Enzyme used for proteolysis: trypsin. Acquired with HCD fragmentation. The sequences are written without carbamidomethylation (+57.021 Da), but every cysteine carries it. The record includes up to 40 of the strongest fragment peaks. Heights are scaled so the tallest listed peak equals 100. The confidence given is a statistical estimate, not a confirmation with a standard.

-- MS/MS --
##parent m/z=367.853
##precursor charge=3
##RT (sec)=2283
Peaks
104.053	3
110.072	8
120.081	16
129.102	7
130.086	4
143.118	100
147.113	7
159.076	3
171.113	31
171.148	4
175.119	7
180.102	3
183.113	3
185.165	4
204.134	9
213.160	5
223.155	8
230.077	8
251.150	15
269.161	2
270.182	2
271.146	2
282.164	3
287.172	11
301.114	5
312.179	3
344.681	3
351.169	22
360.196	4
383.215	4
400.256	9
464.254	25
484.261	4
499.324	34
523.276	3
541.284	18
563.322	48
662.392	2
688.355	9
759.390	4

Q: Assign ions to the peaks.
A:
175.12	y1
312.18	y2
383.22	y3
484.26	y4
541.28	y5
271.15	y5++
688.36	y6
344.68	y6++
759.39	y7
523.28	y5-H2O
110.07	H immonium
120.08	F immonium

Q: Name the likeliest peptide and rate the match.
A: INDAFGTAHR (99%)